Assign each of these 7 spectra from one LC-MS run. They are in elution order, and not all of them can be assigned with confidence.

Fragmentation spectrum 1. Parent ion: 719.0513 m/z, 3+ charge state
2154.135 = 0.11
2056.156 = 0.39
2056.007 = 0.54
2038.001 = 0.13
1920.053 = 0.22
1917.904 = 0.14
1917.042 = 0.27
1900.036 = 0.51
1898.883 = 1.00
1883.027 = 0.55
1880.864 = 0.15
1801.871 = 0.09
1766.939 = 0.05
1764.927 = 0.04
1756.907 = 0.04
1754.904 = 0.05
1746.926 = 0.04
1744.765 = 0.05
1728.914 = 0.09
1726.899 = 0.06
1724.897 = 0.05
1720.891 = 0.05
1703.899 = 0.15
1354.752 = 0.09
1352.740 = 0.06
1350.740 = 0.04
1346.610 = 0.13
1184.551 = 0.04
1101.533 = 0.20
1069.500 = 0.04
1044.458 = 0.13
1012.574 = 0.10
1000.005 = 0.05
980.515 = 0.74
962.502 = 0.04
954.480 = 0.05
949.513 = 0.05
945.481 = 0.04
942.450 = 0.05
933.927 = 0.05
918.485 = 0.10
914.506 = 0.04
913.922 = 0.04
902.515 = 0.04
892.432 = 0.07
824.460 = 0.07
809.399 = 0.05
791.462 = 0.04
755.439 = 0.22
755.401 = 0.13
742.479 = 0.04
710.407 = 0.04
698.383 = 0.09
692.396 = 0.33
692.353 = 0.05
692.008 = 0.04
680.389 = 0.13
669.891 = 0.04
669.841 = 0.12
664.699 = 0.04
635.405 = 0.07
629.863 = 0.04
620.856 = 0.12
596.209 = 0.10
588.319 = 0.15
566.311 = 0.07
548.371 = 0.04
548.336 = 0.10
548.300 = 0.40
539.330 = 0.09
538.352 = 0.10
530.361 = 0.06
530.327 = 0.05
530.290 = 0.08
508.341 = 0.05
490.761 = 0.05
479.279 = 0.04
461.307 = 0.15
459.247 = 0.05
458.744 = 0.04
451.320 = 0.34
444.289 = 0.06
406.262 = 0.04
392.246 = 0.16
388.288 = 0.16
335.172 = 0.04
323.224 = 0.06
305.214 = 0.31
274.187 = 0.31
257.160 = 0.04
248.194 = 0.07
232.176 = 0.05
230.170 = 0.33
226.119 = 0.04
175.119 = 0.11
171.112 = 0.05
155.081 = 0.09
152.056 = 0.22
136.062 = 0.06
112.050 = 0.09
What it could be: {"[TMTpro]-SSS[Phospho]PK[TMTpro]PQGC[Carbamidomethyl]SK[TMTpro]": "98%"}
Backbone bonds with an ion: 8 of 10 | Neutral mass: 2154.132 Da
Interpreted peaks: 305.214 = whole tag; 392.246 = b(1); 451.320 = y(1); 479.279 = b(2); 490.761 = y(6)(2+); 538.352 = y(2); 539.330 = b(5)-H3PO4(2+); 548.300 = b(3)-H3PO4; 588.319 = b(5)(2+); 698.383 = y(3); 755.401 = y(4); 755.439 = y(8)(2+); 809.399 = b(9)(2+); 962.502 = y(6)-H2O; 980.515 = y(6)

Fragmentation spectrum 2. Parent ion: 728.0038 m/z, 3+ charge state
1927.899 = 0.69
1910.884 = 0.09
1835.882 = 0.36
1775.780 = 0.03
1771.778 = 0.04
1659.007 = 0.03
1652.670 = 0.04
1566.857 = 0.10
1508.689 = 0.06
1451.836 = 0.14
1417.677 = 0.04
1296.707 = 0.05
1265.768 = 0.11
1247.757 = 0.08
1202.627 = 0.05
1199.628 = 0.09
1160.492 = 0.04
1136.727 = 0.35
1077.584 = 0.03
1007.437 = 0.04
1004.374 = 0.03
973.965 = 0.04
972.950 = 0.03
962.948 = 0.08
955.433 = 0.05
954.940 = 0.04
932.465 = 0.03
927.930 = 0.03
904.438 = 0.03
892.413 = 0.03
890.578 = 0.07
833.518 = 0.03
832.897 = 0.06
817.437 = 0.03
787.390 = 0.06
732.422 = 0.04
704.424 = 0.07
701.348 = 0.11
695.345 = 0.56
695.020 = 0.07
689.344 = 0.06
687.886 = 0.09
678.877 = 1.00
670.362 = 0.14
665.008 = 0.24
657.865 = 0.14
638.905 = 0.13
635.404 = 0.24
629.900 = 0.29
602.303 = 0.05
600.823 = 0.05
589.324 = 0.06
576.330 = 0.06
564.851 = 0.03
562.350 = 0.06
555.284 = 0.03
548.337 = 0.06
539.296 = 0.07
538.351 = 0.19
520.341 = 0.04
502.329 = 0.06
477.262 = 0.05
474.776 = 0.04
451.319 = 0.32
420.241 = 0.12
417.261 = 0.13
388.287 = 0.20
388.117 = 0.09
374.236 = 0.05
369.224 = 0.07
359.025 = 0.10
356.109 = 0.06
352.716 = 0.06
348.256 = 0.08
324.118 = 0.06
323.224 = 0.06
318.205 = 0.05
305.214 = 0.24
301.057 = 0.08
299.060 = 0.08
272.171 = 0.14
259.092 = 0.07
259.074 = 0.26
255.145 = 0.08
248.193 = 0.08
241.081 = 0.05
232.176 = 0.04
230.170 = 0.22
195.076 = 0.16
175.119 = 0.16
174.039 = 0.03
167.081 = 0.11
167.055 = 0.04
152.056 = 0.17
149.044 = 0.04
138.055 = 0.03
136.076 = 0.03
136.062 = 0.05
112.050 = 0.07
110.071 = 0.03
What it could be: {"[TMTpro]-DGVS[Phospho]C[Carbamidomethyl]SDEDEK[TMTpro]PR": "70%", "[TMTpro]-DGVSC[Carbamidomethyl]S[Phospho]DEDEK[TMTpro]PR": "30%"}
The peaks do not settle the modification site.
Neutral mass: 2180.990 Da
Interpreted peaks under the best match: 175.119 = y(1); 255.145 = y(2)-NH3; 272.171 = y(2); 305.214 = whole tag; 417.261 = y(4)(2+); 420.241 = b(1); 474.776 = y(5)(2+); 477.262 = b(2); 539.296 = y(6)(2+); 548.337 = a(3); 576.330 = b(3); 695.345 = parent-H3PO4(3+); 832.897 = y(12)-H3PO4(2+); 833.518 = y(4); 892.413 = b(6)-H3PO4; 1007.437 = b(7)-H3PO4; 1077.584 = y(6); 1508.689 = y(10)-H3PO4

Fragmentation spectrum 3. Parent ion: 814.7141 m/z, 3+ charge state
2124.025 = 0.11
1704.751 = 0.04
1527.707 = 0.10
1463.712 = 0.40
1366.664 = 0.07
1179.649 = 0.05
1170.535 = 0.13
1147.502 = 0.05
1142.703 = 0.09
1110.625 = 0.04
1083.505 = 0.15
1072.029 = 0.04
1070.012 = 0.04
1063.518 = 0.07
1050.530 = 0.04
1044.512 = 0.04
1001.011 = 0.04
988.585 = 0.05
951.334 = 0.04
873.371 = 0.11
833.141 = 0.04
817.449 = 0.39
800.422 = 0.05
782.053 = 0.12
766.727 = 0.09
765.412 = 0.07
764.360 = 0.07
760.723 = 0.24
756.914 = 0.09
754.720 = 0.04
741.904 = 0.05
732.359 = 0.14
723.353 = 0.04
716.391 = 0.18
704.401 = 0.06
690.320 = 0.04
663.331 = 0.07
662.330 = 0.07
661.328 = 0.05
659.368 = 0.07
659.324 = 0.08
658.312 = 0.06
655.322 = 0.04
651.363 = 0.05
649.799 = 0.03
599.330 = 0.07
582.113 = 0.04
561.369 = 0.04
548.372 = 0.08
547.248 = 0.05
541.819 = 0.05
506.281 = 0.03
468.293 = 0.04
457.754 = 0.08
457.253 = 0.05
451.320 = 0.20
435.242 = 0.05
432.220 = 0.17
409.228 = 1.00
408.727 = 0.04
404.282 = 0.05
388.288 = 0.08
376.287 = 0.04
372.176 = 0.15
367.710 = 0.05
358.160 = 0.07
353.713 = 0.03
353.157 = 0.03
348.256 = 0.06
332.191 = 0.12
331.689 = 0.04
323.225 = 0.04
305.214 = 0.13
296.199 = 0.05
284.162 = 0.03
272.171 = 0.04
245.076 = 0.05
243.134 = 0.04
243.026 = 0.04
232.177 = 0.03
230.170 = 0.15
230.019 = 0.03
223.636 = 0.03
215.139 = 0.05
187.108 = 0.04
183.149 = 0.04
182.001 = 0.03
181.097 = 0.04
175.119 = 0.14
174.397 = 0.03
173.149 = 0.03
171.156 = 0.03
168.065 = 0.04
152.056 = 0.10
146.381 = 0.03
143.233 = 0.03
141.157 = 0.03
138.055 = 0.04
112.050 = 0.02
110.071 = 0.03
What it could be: {"[TMTpro]-SRDAT[Phospho]PPVSPINM[Oxidation]EDQER": "98%"}
Backbone bonds with an ion: 7 of 17 | Neutral mass: 2441.120 Da
Interpreted peaks: 175.119 = y(1); 284.162 = int. PVS; 305.214 = whole tag; 332.191 = b(3)(2+); 367.710 = b(4)(2+); 409.228 = b(5)-H3PO4(2+); 432.220 = y(3); 457.754 = b(6)-H3PO4(2+); 506.281 = b(7)-H3PO4(2+); 547.248 = y(4); 599.330 = b(9)-H3PO4(2+); 704.401 = b(11)-H3PO4(2+); 732.359 = y(13)-CH4SO(2+); 764.360 = y(13)(2+); 782.053 = parent-H3PO4(3+); 817.449 = b(5)-H3PO4; 873.371 = y(7)-CH4SO; 1083.505 = y(9)-CH4SO; 1110.625 = b(8)-H3PO4; 1147.502 = y(9); 1170.535 = y(10)-CH4SO; 1366.664 = y(12)-CH4SO; 1463.712 = y(13)-CH4SO; 1527.707 = y(13)

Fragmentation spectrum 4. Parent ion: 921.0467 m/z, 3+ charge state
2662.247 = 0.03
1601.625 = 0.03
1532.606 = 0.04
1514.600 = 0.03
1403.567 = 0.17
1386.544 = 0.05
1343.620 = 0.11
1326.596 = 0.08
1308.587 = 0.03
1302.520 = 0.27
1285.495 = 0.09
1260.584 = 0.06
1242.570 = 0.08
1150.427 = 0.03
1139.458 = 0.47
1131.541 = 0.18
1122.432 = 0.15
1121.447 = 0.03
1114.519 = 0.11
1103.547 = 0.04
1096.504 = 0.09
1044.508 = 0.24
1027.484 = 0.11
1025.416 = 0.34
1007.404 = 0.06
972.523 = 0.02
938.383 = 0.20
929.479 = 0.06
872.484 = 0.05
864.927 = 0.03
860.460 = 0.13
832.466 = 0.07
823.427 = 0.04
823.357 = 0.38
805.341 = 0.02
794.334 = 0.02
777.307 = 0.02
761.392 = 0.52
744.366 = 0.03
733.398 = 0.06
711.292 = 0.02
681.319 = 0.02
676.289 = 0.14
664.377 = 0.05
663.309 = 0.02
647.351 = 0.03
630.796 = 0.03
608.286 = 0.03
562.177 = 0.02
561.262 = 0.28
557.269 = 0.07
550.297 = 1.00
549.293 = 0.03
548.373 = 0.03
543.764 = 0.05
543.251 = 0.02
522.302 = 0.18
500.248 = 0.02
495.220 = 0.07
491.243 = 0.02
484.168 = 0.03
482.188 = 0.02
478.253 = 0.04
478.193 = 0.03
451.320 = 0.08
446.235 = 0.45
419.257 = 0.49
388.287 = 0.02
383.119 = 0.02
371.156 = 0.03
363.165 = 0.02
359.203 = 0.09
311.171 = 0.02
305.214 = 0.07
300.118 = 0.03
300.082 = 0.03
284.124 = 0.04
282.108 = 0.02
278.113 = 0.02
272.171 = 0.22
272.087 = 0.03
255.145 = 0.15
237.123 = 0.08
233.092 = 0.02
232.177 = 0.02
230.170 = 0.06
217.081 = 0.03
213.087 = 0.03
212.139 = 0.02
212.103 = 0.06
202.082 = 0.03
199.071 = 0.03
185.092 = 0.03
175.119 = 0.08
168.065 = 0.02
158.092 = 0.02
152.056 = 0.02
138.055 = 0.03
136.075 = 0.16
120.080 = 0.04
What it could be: {"[TMTpro]-NMPNVS[Phospho]DSETYNSDFDDSSPR": "85%", "[TMTpro]-NMPNVSDS[Phospho]ETYNSDFDDSSPR": "10%"}
The peaks do not settle the modification site.
Backbone bonds with an ion: 18 of 20 | Neutral mass: 2760.118 Da
Interpreted peaks under the best match: 120.080 = immonium F; 136.075 = immonium Y; 158.092 = y(1)-NH3; 175.119 = y(1); 185.092 = int. SP; 199.071 = int. SE-H2O; 202.082 = int. NS; 212.103 = int. PN; 217.081 = int. SE; 255.145 = y(2)-NH3; 272.171 = y(2); 278.113 = int. YN; 305.214 = whole tag; 311.171 = int. PNV; 359.203 = y(3); 419.257 = b(1); 446.235 = y(4); 522.302 = a(2); 543.251 = y(5)-H2O; 550.297 = b(2); 561.262 = y(5); 647.351 = b(3); 676.289 = y(6); 733.398 = a(4); 744.366 = b(4)-NH3; 761.392 = b(4); 805.341 = y(7)-H2O; 823.357 = y(7); 832.466 = a(5); 860.460 = b(5); 929.479 = b(6)-H3PO4; 938.383 = y(8); 1007.404 = y(9)-H2O; 1025.416 = y(9); 1044.508 = b(7)-H3PO4; 1121.447 = y(10)-H2O; 1122.432 = y(10)-NH3; 1131.541 = b(8)-H3PO4; 1139.458 = y(10); 1260.584 = b(9)-H3PO4; 1285.495 = y(11)-NH3; 1302.520 = y(11); 1386.544 = y(12)-NH3; 1403.567 = y(12); 1514.600 = y(13)-H2O; 1532.606 = y(13); 1601.625 = y(14)-H2O

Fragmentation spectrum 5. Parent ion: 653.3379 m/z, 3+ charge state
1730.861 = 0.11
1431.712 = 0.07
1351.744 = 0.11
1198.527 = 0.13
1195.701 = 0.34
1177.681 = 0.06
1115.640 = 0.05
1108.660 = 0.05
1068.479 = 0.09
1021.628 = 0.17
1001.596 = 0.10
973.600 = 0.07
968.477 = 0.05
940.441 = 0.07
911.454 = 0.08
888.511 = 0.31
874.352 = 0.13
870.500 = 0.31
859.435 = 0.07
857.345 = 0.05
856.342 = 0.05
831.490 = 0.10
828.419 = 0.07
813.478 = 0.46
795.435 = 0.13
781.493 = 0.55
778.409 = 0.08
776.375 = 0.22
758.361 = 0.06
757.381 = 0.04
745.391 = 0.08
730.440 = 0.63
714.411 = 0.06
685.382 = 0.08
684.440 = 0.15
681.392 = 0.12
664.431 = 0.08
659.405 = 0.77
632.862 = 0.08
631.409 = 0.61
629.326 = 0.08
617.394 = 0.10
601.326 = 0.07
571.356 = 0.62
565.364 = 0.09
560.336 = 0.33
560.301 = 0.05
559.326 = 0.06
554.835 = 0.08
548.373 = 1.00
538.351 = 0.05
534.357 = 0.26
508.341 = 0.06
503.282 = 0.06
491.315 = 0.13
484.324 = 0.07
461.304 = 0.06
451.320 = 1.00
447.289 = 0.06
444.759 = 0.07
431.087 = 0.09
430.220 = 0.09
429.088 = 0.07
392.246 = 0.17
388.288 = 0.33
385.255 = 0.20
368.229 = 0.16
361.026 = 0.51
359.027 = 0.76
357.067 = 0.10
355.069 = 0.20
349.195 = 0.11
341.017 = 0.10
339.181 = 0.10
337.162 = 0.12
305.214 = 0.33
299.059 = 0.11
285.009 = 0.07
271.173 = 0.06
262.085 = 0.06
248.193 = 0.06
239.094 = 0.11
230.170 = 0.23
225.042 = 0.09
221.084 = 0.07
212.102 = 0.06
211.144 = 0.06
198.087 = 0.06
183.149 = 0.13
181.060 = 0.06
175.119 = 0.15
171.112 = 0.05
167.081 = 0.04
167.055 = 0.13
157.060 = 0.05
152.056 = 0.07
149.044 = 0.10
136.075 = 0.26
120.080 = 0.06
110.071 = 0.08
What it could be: {"[TMTpro]-SVS[Phospho]VATGLNM[Oxidation]M[Oxidation]K[TMTpro]": "99%"}
Backbone bonds with an ion: 7 of 11 | Neutral mass: 1956.992 Da
Interpreted peaks: 305.214 = whole tag; 392.246 = b(1); 430.220 = y(4)(2+); 451.320 = y(1); 491.315 = b(2); 534.357 = y(2)-CH4SO; 560.336 = b(3)-H3PO4; 659.405 = b(4)-H3PO4; 681.392 = y(3)-CH4SO; 730.440 = b(5)-H3PO4; 745.391 = y(3); 757.381 = b(4); 795.435 = y(4)-CH4SO; 828.419 = b(5); 831.490 = b(6)-H3PO4; 859.435 = y(4); 888.511 = b(7)-H3PO4; 911.454 = b(6)-H2O; 968.477 = b(7)-H2O; 1001.596 = b(8)-H3PO4; 1115.640 = b(9)-H3PO4

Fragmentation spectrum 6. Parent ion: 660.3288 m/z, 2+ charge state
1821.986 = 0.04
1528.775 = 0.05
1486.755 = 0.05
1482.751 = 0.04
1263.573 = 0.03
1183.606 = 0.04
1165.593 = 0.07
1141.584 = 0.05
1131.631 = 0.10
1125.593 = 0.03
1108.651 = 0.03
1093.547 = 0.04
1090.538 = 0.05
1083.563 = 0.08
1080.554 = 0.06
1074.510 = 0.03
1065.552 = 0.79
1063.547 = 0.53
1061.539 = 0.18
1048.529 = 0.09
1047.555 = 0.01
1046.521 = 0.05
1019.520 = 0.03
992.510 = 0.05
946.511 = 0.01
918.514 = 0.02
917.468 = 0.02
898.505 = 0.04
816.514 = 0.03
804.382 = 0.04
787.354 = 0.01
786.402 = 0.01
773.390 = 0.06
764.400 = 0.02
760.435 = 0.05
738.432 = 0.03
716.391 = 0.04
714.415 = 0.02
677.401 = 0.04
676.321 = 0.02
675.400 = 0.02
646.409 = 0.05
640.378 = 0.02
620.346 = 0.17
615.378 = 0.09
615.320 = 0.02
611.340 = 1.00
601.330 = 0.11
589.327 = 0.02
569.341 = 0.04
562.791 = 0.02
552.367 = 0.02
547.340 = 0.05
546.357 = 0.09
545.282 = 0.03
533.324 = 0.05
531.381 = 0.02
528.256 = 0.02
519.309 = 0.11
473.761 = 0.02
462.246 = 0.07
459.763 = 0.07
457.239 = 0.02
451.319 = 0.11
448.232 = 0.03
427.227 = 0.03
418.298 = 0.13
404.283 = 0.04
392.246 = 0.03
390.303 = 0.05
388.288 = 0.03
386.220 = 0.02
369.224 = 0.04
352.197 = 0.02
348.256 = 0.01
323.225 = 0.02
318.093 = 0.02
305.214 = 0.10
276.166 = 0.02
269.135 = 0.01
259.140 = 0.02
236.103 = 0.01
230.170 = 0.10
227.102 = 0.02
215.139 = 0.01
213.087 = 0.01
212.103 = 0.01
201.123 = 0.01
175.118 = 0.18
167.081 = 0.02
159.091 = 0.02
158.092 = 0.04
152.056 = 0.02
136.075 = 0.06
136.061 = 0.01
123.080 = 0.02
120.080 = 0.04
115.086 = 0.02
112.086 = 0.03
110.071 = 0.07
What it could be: {"[TMTpro]-IQMT[Phospho]WTR": "99%"}
Backbone bonds with an ion: 6 of 6 | Neutral mass: 1318.643 Da
Interpreted peaks: 112.086 = immonium R-NH3; 158.092 = y(1)-NH3; 159.091 = immonium W; 175.118 = y(1); 259.140 = y(2)-NH3; 276.166 = y(2); 305.214 = whole tag; 390.303 = a(1); 418.298 = b(1); 462.246 = y(3); 545.282 = y(4)-H3PO4; 546.357 = b(2); 611.340 = parent-H3PO4(2+); 676.321 = y(5)-H3PO4; 677.401 = b(3); 760.435 = b(4)-H3PO4; 804.382 = y(6)-H3PO4; 946.511 = b(5)-H3PO4; 1047.555 = b(6)-H3PO4

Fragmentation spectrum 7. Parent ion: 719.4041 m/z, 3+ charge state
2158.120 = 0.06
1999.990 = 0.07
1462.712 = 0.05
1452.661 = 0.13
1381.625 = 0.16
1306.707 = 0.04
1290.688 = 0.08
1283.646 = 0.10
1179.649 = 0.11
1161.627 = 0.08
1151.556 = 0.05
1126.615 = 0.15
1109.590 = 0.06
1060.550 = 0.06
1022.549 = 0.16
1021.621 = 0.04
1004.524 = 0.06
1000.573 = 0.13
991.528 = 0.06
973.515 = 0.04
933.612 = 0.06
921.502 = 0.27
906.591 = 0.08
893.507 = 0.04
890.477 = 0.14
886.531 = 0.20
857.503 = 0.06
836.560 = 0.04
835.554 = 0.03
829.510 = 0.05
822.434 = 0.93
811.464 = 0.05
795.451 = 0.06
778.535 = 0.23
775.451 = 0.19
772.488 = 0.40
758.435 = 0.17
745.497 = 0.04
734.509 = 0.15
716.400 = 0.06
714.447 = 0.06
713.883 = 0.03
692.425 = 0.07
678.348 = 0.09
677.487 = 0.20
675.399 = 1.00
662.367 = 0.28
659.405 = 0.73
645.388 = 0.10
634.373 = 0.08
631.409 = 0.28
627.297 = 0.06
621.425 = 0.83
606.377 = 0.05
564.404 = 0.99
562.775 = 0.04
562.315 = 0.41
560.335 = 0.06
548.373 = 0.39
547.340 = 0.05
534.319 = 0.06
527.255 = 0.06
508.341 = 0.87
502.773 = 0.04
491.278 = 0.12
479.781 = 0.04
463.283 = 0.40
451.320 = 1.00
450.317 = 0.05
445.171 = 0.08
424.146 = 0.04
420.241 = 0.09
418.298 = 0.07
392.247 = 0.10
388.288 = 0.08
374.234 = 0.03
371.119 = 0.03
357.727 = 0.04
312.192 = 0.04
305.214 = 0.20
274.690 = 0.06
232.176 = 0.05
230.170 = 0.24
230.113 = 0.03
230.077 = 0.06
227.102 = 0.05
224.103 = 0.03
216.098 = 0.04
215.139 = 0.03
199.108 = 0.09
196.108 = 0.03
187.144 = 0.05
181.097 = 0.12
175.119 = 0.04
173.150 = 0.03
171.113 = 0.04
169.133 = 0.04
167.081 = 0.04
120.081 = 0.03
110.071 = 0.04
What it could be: {"[TMTpro]-SAPVINNGS[Phospho]PTILGK[TMTpro]": "99%"}
Backbone bonds with an ion: 12 of 14 | Neutral mass: 2155.190 Da
Interpreted peaks: 305.214 = whole tag; 312.192 = int. PTI; 392.247 = b(1); 451.320 = y(1); 463.283 = b(2); 508.341 = y(2); 560.335 = b(3); 621.425 = y(3); 631.409 = a(4); 659.405 = b(4); 734.509 = y(4); 772.488 = b(5); 835.554 = y(5); 886.531 = b(6); 1000.573 = b(7); 1126.615 = b(9)-H3PO4

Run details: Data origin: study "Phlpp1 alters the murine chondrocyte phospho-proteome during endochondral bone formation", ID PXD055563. The sample comes from Mus musculus. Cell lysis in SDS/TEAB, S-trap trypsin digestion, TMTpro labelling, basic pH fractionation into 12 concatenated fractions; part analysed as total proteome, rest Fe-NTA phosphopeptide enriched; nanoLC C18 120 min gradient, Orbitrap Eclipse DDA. Experimental condition: material: chondrocytes; extract: phosphopeptide enriched (Fe-NTA); fraction: 05. Proteolytic enzyme: trypsin.